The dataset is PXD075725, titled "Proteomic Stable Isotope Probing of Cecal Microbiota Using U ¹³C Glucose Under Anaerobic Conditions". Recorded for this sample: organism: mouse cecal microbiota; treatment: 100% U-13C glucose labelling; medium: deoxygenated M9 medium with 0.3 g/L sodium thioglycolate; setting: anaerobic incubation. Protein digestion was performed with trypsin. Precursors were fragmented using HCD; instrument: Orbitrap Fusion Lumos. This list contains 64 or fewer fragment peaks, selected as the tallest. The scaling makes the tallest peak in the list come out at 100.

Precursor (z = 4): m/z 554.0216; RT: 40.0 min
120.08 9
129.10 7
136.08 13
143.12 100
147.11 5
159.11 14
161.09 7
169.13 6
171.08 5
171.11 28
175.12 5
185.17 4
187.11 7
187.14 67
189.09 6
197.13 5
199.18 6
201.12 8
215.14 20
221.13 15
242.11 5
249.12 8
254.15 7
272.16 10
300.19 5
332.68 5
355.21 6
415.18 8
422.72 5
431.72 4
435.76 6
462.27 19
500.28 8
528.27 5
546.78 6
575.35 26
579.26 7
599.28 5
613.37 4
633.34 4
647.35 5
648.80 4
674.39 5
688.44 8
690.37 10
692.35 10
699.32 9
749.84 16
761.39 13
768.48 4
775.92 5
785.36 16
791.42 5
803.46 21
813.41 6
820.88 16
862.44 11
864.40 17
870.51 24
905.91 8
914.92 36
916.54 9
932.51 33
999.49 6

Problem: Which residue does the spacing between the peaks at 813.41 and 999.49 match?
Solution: Subtraction gives 186.08, which matches the residue mass of tryptophan (W) (186.08).

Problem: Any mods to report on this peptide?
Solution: Yes (carbamidomethylation on C11).

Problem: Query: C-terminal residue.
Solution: Lysine (K)

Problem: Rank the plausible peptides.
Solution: GITITSAATTC[Carbamidomethyl]HWTLEDHAK (99%)

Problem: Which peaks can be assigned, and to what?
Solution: y1-H2O = 129.10; a2 = 143.12; y1 = 147.11; b2 = 171.11; y2-NH3 = 201.12; b3-H2O = 254.15; b3 = 272.16; y3 = 355.21; y5 = 599.28; y10++ = 648.80; y11++ = 699.32; y12++ = 749.84; y13++ = 785.36; y7 = 813.41; y14++ = 820.88; y15++ = 864.40; y16-H2O++ = 905.91; y16++ = 914.92; y8 = 999.49

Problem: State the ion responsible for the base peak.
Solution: That peak, m/z 143.12, is a2: the first 2 residues (GI), charge 1+, minus CO.

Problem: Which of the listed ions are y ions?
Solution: y1, y3, y5, y7, y8, y10, y11, y12, y13, y14, y15 and y16.